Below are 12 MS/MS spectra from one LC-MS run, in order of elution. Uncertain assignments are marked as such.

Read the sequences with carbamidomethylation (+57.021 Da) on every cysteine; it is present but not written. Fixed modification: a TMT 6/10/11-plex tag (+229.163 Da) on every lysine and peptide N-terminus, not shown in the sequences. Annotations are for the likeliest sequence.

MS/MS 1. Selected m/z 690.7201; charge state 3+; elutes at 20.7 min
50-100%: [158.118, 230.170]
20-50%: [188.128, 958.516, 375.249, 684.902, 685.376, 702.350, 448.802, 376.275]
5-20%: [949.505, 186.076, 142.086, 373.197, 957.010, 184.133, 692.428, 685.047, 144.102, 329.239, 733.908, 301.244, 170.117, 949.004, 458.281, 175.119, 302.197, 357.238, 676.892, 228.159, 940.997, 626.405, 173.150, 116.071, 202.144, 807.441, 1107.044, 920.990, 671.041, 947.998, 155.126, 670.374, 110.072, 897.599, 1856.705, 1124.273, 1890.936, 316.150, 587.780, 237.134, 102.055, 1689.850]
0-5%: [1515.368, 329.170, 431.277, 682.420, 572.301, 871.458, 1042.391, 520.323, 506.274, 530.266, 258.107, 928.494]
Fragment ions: y1 +K = 376.275; y3 2+ +YK = 448.802; y7 2+ = 684.902; y10 2+ +EED = 871.458; b1 +V = 329.239; b2 +E = 458.281; b4 +ED = 702.350; b7 2+ +SNR = 530.266; b8 2+ +D = 587.780; y8-NH3 2+ = 733.908; a1 = 301.244; parent-NH3 3+ = 685.047; immonium E = 102.055; intact tag = 230.170; parent-NH3 3+ M+1 = 685.376
Candidate: VEEDSNRDYKK
Posterior probability: 98%
Alternatives: none in contention
Mods: only the fixed ones
Formula: C81[13C]12H151N20[15N]3O29
Bonds covered: 6 of 10
Source protein: Protein phosphatase 1 regulatory subunit 12B (Ppp1r12b, Q8BG95)

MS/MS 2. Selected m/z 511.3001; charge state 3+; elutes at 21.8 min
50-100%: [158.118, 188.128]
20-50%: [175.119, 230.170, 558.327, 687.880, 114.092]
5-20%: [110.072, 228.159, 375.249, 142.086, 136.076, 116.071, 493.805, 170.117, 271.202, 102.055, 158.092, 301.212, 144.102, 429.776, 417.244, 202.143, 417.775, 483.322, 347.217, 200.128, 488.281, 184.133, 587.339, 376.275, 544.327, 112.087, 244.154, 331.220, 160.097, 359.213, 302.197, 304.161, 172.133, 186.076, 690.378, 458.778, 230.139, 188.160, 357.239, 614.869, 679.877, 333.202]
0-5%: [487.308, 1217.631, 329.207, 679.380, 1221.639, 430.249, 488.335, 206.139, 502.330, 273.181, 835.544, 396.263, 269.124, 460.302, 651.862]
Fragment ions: y1 +R = 175.119; y2 +E = 304.161; y3 +L = 417.244; y8 2+ = 587.339; b1 +E = 359.213; b2 +A = 430.249; b4 2+ +AK = 429.776; b5 2+ +Q = 493.805; b6 2+ +E = 558.327; b7 2+ +L = 614.869; y1-NH3 = 158.092; a1 = 331.220; immonium E = 102.055; immonium R-NH3 = 112.087; intact tag = 230.170
Candidate: EAAKQELER
Posterior probability: 99%
Alternatives: none in contention
Mods: only the fixed ones
Formula: C60[13C]8H116N16[15N]2O21
Bonds covered: 7 of 8

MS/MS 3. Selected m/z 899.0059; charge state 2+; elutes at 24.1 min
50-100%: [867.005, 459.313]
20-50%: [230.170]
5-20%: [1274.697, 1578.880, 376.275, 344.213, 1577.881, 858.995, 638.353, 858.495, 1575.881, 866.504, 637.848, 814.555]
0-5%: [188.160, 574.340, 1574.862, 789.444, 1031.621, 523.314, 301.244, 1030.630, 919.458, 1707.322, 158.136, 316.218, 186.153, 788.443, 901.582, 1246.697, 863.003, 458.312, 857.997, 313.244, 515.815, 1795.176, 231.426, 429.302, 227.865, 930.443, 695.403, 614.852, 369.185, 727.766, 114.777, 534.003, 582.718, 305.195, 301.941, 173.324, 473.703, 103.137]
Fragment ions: y1 +K = 376.275; y2 +M[Oxidation] = 523.314; b1 +N = 344.213; b3 +LK = 814.555; b4 +S = 901.582; b5 +E = 1030.630; b5 2+ = 515.815; b7 +ED = 1274.697; b7 2+ = 637.848; y2-CH4SO = 459.313; y3-CH4SO = 574.340; y6-CH4SO = 919.458; a1 = 316.218; a2 = 429.302; a7 = 1246.697; parent-CH4SO 2+ = 867.005; intact tag = 230.170; b7 2+ M+1 = 638.353
Candidate: NLKSEEDM[Oxidation]K
Posterior probability: 99%
Alternatives: none in contention
Mods: oxidation on M8
Formula: C68[13C]12H136N15[15N]3O25S
Bonds covered: 6 of 8
Source protein: Myoglobin (Mb, P04247)

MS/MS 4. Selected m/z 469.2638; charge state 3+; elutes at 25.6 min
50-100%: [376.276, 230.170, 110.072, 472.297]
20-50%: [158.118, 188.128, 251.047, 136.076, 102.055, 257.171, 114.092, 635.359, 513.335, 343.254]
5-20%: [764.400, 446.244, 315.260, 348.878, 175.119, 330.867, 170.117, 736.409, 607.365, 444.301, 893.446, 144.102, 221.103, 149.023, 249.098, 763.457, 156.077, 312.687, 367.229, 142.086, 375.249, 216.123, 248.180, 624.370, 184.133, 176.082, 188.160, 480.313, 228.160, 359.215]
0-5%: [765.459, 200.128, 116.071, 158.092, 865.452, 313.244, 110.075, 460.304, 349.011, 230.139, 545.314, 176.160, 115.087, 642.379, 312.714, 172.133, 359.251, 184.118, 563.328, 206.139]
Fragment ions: y1 +K = 376.276; y2 +H = 513.335; y2 2+ = 257.171; y3 +E = 642.379; b1 +L = 343.254; b2 +E = 472.297; b3 +Y = 635.359; b4 +E = 764.400; b5 +E = 893.446; y1-NH3 = 359.251; y3-H2O = 624.370; y3-H2O 2+ = 312.687; a1 = 315.260; a2 = 444.301; a3 = 607.365; a4 = 736.409; a5 = 865.452; immonium E = 102.055; immonium H = 110.072; immonium Y = 136.076; intact tag = 230.170
Candidate: LEYEEHK
Posterior probability: 98%
Alternatives: none in contention
Mods: only the fixed ones
Formula: C58[13C]8H102N12[15N]2O19
Bonds covered: 6 of 6
Source protein: G kinase-anchoring protein 1 (Gkap1, Q9JMB0)

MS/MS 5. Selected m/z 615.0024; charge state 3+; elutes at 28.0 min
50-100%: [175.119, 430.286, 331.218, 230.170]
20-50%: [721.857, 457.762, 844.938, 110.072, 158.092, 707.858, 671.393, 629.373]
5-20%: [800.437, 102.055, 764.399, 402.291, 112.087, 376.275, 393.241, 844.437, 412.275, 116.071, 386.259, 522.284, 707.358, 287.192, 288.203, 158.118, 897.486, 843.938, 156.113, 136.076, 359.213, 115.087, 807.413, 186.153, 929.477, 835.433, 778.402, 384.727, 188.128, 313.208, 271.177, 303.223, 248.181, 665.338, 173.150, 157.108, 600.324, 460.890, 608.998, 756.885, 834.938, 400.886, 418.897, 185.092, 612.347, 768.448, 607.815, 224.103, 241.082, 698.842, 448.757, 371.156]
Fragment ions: y1 +R = 175.119; y2 +L = 288.203; y5 +NNI = 629.373; y6 2+ +R = 393.241; y7 2+ +E = 457.762; y8 2+ +E = 522.284; y12 2+ = 707.358; y13 2+ +V = 756.885; b1 +T = 331.218; b2 +V = 430.286; b5 +PSG = 671.393; b6 +E = 800.437; b7 +E = 929.477; b9 2+ +ER = 607.815; b11 2+ +NN = 721.857; b12 2+ +I = 778.402; b13 2+ +L = 834.938; y1-H2O = 157.108; y1-NH3 = 158.092; y2-NH3 = 271.177; y5-NH3 = 612.347; y6-NH3 = 768.448; y6-NH3 2+ = 384.727; y7-NH3 = 897.486; y7-H2O 2+ = 448.757; y12-NH3 2+ = 698.842; b2-H2O = 412.275; a1 = 303.223; a2 = 402.291; parent-H2O 3+ = 608.998; PS internal = 185.092; PSGE internal = 371.156; immonium E = 102.055; immonium R-NH3 = 112.087; intact tag = 230.170; y12 2+ M+1 = 707.858; b13 2+ M+1 = 835.433
Candidate: TVPSGEEERNNILR
Posterior probability: 99%
Alternatives: none in contention
Mods: only the fixed ones
Formula: C74[13C]4H132N23[15N]O27
Bonds covered: 10 of 13
Source protein: Zinc finger protein 185 (Zfp185, G5E8W8)

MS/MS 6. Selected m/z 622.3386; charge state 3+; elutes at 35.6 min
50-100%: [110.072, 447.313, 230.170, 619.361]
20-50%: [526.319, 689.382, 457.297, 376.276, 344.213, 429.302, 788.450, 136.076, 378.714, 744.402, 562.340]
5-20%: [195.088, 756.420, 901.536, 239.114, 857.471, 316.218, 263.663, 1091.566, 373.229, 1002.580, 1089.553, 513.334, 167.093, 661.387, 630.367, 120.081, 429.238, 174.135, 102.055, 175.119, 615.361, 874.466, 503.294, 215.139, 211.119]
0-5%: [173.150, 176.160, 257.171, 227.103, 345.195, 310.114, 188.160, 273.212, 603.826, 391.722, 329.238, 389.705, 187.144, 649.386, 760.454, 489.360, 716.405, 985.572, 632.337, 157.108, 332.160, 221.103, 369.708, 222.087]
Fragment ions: none
Candidate: unidentified

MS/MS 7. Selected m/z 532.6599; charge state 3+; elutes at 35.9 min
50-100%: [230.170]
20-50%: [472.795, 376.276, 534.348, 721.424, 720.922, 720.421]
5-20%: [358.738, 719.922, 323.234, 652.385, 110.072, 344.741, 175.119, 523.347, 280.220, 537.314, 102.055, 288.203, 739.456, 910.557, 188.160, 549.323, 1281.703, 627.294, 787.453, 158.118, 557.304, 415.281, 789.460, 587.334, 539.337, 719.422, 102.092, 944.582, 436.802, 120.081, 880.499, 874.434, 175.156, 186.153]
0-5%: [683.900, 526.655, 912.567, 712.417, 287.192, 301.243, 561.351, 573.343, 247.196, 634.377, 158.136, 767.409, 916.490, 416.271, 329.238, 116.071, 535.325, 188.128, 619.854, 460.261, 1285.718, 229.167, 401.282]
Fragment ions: y1 +K = 376.276; y2 +F = 523.347; y3 +E = 652.385; y4 +D = 767.409; y5 +L = 880.499; b2 2+ +KE = 358.738; b3 2+ +L = 415.281; b4 +D = 944.582; b4 2+ = 472.795; b5 2+ +E = 537.314; y3-H2O = 634.377; parent-H2O 3+ = 526.655; immonium E = 102.055; immonium F = 120.081; intact tag = 230.170
Candidate: KELDEFK
Posterior probability: 98%
Alternatives: none in contention
Mods: only the fixed ones
Formula: C65[13C]12H125N12[15N]3O20
Bonds covered: 5 of 6
Source protein: Thyroid hormone receptor interactor 11 (Trip11, B2RY51)

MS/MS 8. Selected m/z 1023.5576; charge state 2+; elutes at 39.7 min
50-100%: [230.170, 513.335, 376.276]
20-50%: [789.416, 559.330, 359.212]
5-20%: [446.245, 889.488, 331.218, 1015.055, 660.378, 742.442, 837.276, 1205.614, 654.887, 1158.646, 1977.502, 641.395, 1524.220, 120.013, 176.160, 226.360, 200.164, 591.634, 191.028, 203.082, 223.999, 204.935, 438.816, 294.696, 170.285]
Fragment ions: y1 +K = 376.276; y2 +H = 513.335; y3 +Q = 641.395; y4 +T = 742.442; y8 = 1158.646; b1 +E = 359.212; b2 +S = 446.245; b3 +L = 559.330; b4 +T = 660.378; b5 +E = 789.416; b9 = 1205.614; a1 = 331.218; parent-NH3 2+ = 1015.055; intact tag = 230.170
Candidate: ESLTEVSETVTQHK
Posterior probability: 99%
Alternatives: none in contention
Mods: only the fixed ones
Formula: C82[13C]8H150N20[15N]2O31
Bonds covered: 11 of 13
Source protein: Reticulon-4 (Rtn4, Q99P72)

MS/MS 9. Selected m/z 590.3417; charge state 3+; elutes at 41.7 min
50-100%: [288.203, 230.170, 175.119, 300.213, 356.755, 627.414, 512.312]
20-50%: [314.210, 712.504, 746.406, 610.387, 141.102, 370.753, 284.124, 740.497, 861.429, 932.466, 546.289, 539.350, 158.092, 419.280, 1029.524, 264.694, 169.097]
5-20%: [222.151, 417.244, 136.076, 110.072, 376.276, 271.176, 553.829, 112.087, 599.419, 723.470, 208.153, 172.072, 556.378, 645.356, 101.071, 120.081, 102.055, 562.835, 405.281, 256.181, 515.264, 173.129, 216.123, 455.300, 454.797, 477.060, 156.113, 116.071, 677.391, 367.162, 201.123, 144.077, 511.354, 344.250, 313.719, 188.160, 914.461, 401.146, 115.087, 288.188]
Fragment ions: y1 +R = 175.119; y2 +L = 288.203; y3 +E = 417.244; y4 +E = 546.289; y5 +V = 645.356; y6 +T = 746.406; y7 +D = 861.429; y8 +A = 932.466; y9 +P = 1029.524; y9 2+ = 515.264; b2 2+ +RG = 222.151; b3 +I = 556.378; b4 +A = 627.414; b4 2+ = 314.210; b5 +L = 740.497; b5 2+ = 370.753; b6 2+ +P = 419.280; b7 2+ +A = 454.797; b8 2+ +D = 512.312; b9 2+ +T = 562.835; y1-NH3 = 158.092; y2-NH3 = 271.176; y8-H2O = 914.461; b3-NH3 = 539.350; b4-NH3 = 610.387; b5-NH3 = 723.470; b9-H2O 2+ = 553.829; a4 = 599.419; a5 = 712.504; PA-CO internal = 141.102; PA internal = 169.097; TV-CO internal = 173.129; TV internal = 201.123; PAD internal = 284.124; immonium E = 102.055; immonium R-NH3 = 112.087; intact tag = 230.170; b7 2+ M+1 = 455.300
Candidate: RGIALPADTVEELR
Posterior probability: 99%
Alternatives: none in contention
Mods: only the fixed ones
Formula: C74[13C]4H134N21[15N]O24
Bonds covered: 12 of 13
Source protein: Adenosine deaminase (Ada, P03958)

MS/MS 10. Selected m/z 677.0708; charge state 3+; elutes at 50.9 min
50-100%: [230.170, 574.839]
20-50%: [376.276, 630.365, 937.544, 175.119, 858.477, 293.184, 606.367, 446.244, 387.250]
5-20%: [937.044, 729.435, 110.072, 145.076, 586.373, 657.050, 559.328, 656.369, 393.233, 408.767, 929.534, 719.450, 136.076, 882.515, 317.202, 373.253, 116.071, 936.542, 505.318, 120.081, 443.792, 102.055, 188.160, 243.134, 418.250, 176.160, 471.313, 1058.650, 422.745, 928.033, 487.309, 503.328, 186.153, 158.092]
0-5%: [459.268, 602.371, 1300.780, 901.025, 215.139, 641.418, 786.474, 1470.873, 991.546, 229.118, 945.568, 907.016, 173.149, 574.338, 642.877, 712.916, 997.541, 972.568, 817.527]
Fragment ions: y1 +R = 175.119; y4 +GQV = 459.268; y5 2+ +K = 408.767; y6 +E = 945.568; y7 +L = 1058.650; y8 2+ +I = 586.373; y9 +E = 1300.780; y11 +AV = 1470.873; b1 +S = 317.202; b2 +E = 446.244; b3 +L = 559.328; b4 +A = 630.365; b5 +V = 729.435; b6 +E = 858.477; y1-NH3 = 158.092; a2 = 418.250; a4 = 602.371; immonium E = 102.055; intact tag = 230.170
Candidate: SELAVEILEKGQVR
Posterior probability: 99%
Alternatives: none in contention
Mods: only the fixed ones
Formula: C84[13C]8H159N21[15N]2O27
Bonds covered: 11 of 13
Source protein: Myomesin-1 (Myom1, Q62234)

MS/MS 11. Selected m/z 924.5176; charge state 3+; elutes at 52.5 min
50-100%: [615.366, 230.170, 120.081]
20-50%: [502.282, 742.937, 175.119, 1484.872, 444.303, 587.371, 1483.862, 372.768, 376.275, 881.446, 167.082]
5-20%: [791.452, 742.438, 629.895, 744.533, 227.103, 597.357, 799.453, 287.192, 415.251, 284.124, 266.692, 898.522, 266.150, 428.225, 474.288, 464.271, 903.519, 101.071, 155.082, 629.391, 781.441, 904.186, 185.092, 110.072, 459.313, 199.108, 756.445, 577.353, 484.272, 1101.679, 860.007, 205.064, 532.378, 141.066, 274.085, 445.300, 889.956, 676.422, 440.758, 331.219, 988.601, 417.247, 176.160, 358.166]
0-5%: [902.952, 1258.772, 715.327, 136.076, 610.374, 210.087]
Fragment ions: y1 +R = 175.119; y4 +IKV = 744.533; y4 2+ = 372.768; y6 +ED = 988.601; y7 +L = 1101.679; y9 2+ +GV = 629.391; y11 +PE = 1483.862; y11 2+ = 742.438; b1 +G = 287.192; b2 +Q = 415.251; b3 +S = 502.282; b4 +L = 615.366; b6 +PS = 799.453; b7 +V = 898.522; b3-H2O = 484.272; b4-H2O = 597.357; b6-H2O = 781.441; a3 = 474.288; a4 = 587.371; PEG internal = 284.124; immonium Q = 101.071; intact tag = 230.170; y9 2+ M+1 = 629.895; y11 M+1 = 1484.872
Candidate: GQSLPSVM[Oxidation]GSVPEGVLEDIKVR
Posterior probability: 99%
Alternatives: none in contention
Mods: oxidation on M8
Formula: C115[13C]8H209N29[15N]2O38S
Bonds covered: 12 of 21
Source protein: Actin-related protein 10 (Actr10, Q9QZB7)

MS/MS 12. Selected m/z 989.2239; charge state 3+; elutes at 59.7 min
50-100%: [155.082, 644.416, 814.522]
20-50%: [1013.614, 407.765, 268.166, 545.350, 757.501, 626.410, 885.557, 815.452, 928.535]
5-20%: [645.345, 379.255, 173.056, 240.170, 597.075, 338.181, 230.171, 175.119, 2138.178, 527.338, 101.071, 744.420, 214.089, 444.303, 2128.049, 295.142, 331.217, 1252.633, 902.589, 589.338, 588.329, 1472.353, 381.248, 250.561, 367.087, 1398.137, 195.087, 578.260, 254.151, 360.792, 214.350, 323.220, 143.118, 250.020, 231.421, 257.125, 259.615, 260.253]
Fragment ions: y1 +R = 175.119; y2 +Y = 338.181; y4 +HL = 588.329; y5 +G = 645.345; y6 +V = 744.420; y7 +A = 815.452; y8 +L = 928.535; b1 +T = 331.217; b2 +L = 444.303; b3 +T = 545.350; b4 +V = 644.416; b5 +L = 757.501; b6 +G = 814.522; b7 +A = 885.557; b8 +Q = 1013.614; b3-H2O = 527.338; b4-H2O = 626.410; PG internal = 155.082; GH internal = 195.087; GAQ internal = 257.125; PGL internal = 268.166; PGLL internal = 381.248; immonium Q = 101.071; intact tag = 230.171
Candidate: TLTVLGAQPGLLSAEDLELAVGHLYR
Posterior probability: 99%
Alternatives: none in contention
Mods: only the fixed ones
Formula: C131[13C]4H222N33[15N]O40
Bonds covered: 15 of 25
Source protein: MMS19 nucleotide excision repair protein homolog (Mms19, Q9D071)

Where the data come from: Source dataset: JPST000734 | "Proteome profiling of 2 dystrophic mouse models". The analysed material came from Mus musculus. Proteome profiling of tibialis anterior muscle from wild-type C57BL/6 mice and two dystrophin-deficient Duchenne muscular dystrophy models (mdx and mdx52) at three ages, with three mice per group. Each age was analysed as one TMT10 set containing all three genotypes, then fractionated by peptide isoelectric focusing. Experimental condition: strain: C57BL/6 background; material: tibialis anterior muscle; health: mixed: healthy and Duchenne muscular dystrophy models; multiplexed genotypes: wild type, mdx, mdx52 (3 mice each); fraction: IEF fraction 67. The proteins were cleaved with trypsin. Run on Q Exactive, fragmented with HCD.